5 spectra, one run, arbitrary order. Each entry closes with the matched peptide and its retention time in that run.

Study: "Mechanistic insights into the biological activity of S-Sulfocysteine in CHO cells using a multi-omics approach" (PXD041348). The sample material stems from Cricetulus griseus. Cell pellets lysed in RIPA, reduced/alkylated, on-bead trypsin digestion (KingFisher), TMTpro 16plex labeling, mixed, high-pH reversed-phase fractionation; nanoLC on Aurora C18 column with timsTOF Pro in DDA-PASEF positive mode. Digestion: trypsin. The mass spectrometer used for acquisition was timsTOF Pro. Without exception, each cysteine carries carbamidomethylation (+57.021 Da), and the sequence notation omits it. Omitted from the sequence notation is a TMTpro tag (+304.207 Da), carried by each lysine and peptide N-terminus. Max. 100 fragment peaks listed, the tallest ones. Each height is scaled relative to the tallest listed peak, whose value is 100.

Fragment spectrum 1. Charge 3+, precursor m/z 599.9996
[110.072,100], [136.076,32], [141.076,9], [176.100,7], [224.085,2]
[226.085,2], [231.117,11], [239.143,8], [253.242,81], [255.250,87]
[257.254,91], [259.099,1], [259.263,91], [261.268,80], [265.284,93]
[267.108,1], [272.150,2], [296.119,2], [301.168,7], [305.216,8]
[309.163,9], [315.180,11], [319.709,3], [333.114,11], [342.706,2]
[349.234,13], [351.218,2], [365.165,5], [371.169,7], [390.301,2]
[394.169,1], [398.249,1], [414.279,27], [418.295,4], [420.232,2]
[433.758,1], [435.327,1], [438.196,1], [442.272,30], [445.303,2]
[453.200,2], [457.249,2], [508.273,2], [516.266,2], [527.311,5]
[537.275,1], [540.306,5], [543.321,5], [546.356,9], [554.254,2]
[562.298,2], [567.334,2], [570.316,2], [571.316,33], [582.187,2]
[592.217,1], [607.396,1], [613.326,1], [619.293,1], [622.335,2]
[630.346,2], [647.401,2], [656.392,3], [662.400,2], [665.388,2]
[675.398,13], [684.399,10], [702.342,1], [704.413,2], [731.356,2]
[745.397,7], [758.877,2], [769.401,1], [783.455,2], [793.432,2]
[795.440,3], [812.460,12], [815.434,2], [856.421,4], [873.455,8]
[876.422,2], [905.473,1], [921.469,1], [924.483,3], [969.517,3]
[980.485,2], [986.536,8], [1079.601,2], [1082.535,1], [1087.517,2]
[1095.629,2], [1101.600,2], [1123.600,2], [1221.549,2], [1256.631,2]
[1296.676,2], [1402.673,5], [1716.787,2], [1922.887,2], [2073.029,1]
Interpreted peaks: {"745.397": "y(7)", "873.455": "y(8) +Q", "986.536": "y(9) +L", "1123.600": "y(10) +H", "562.298": "y(10) 2+", "418.295": "b(1) +I", "546.356": "b(2) +Q", "675.398": "b(3) +E", "812.460": "b(4) +H", "527.311": "b(6) 2+ +LQ", "856.421": "y(8)-NH3", "969.517": "y(9)-NH3", "795.440": "b(4)-NH3", "390.301": "a(1)", "647.401": "a(3)", "110.072": "Imm-H", "305.216": "cleaved tag"}
Candidate: IQEHLQNSGLAQR, 99%
RT (min): 66.1

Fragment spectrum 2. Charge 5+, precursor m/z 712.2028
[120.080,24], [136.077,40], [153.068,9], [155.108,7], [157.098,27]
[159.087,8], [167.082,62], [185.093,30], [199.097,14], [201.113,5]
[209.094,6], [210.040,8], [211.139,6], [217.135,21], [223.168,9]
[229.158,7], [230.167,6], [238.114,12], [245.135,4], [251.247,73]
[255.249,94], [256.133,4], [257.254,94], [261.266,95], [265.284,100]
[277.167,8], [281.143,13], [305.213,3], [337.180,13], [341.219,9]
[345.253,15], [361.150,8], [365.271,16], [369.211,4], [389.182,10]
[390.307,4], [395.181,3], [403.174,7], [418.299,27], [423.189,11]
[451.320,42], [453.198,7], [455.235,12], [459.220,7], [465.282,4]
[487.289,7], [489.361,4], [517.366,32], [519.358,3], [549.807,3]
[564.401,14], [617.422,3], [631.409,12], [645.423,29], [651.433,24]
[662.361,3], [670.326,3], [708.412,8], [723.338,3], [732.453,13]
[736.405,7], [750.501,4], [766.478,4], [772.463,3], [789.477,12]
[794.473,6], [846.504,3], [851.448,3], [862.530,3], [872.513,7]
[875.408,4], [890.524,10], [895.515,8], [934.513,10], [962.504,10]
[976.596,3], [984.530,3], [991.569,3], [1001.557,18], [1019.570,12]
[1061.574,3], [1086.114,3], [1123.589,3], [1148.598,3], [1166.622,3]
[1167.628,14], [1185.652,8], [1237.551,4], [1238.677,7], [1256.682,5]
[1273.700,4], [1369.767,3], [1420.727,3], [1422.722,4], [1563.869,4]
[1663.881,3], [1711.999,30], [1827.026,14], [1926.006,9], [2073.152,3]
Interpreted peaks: {"451.320": "y(1) +K", "564.401": "y(2) +I", "651.433": "y(3) +S", "750.501": "y(4) +V", "976.596": "y(6) +PE", "1711.999": "y(13)", "1827.026": "y(14) +D", "2073.152": "y(16) +FV", "418.299": "b(1) +L", "517.366": "b(2) +V", "645.423": "b(3) +Q", "732.453": "b(4) +S", "789.477": "b(5) +G", "890.524": "b(6) +T", "1019.570": "b(7) +E", "872.513": "b(6)-H2O", "1001.557": "b(7)-H2O", "1185.652": "b(9)-H2O", "1256.682": "b(10)-H2O", "1369.767": "b(11)-H2O", "1926.006": "b(16)-NH3", "390.307": "a(1)", "617.422": "a(3)", "862.530": "a(6)", "991.569": "a(7)", "369.211": "internal PSAL", "455.235": "internal PNSR", "459.220": "internal PFVD", "120.080": "Imm-F", "305.213": "cleaved tag"}
Candidate: LVQSGTEPSALPFVDPNSRPLAPEVSIK, 99%
RT (min): 147.8

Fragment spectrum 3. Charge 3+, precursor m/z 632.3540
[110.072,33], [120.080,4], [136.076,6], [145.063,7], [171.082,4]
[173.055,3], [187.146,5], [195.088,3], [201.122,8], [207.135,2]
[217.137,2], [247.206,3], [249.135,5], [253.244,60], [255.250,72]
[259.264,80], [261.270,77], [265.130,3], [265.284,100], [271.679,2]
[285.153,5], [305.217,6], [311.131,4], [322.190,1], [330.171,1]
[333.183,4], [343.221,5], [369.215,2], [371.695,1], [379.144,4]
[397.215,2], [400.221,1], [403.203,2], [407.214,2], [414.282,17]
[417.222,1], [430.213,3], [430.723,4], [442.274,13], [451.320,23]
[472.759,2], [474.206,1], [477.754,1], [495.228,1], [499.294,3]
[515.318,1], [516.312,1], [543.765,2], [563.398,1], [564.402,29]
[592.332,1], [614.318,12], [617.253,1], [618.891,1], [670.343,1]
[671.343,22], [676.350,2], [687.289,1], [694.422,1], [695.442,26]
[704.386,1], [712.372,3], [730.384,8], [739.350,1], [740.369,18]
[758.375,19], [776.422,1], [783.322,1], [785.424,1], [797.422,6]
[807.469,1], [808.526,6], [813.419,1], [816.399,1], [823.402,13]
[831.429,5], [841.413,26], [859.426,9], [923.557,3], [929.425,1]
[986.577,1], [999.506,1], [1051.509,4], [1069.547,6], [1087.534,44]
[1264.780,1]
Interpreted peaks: {"451.320": "y(1) +K", "564.402": "y(2) +L", "695.442": "y(3) +M", "808.526": "y(4) +I", "923.557": "y(5) +D", "442.274": "b(1) +H", "499.294": "b(2) +G", "614.318": "b(3) +D", "671.343": "b(4) +G", "758.375": "b(5) +S", "859.426": "b(6) +T", "430.213": "b(6) 2+", "1087.534": "b(8) +LD", "740.369": "b(5)-H2O", "841.413": "b(6)-H2O", "477.754": "b(7)-H2O 2+", "414.282": "a(1)", "730.384": "a(5)", "831.429": "a(6)", "110.072": "Imm-H", "305.217": "cleaved tag"}
Candidate: HGDGSTLDIMLK, 99%
RT (min): 103.6

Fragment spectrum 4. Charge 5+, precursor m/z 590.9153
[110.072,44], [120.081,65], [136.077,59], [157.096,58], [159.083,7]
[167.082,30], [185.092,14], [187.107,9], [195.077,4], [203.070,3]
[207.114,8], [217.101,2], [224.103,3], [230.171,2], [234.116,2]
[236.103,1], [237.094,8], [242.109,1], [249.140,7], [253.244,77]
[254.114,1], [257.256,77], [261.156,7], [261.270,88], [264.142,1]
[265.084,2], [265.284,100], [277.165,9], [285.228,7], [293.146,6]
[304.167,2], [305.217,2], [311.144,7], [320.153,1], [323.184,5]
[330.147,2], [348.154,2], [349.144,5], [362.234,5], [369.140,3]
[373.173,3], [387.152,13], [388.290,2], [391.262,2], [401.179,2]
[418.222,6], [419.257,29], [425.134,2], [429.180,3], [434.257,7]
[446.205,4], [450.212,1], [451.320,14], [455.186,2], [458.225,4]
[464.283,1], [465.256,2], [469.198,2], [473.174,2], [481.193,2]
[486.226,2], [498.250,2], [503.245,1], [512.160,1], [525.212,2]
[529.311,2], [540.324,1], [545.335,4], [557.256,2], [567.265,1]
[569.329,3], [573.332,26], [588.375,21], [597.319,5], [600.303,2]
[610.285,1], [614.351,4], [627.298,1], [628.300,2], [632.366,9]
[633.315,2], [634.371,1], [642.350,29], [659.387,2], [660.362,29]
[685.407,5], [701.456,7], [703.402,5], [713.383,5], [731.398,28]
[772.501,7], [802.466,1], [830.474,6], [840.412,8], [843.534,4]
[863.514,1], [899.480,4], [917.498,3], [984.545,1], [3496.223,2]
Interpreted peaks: {"451.320": "y(1) +K", "588.375": "y(2) +H", "701.456": "y(3) +L", "772.501": "y(4) +A", "843.534": "y(5) +A", "529.311": "y(7) 2+ +DV", "362.234": "b(1) +G", "419.257": "b(2) +G", "573.332": "b(4) +PG", "660.362": "b(5) +S", "731.398": "b(6) +A", "830.474": "b(7) +V", "917.498": "b(8) +S", "642.350": "b(5)-H2O", "713.383": "b(6)-H2O", "899.480": "b(8)-H2O", "391.262": "a(2)", "545.335": "a(4)", "632.366": "a(5)", "703.402": "a(6)", "802.466": "a(7)", "348.154": "internal SPY", "373.173": "internal SDVA", "387.152": "internal PSSD", "446.205": "internal PSFN", "557.256": "internal PSSDVA", "110.072": "Imm-H", "120.081": "Imm-F", "136.077": "Imm-Y"}
Candidate: GGPGSAVSPYPSFNPSSDVAALHK, 99%
RT (min): 116.9

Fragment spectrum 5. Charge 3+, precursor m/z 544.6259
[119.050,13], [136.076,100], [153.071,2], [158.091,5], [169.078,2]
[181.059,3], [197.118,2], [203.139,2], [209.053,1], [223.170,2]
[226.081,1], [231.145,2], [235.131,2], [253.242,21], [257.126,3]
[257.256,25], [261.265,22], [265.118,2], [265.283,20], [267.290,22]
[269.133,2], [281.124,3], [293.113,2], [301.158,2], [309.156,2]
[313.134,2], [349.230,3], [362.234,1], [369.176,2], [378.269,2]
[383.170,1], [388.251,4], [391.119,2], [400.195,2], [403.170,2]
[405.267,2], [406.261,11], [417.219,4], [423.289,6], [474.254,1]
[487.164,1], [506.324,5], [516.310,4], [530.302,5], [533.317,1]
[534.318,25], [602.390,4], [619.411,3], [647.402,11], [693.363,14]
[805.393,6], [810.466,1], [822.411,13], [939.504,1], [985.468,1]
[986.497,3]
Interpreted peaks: {"417.219": "y(3) +QNR", "530.302": "y(4) +L", "693.363": "y(5) +Y", "822.411": "y(6) +E", "985.468": "y(7) +Y", "406.261": "b(1) +T", "534.318": "b(2) +Q", "647.402": "b(3) +L", "810.466": "b(4) +Y", "939.504": "b(5) +E", "158.091": "y(1)-NH3", "400.195": "y(3)-NH3", "516.310": "b(2)-H2O", "378.269": "a(1)", "506.324": "a(2)", "619.411": "a(3)", "265.118": "internal YE-CO", "293.113": "internal YE", "136.076": "Imm-Y"}
Candidate: TQLYEYLQNR, 99%
RT (min): 105.7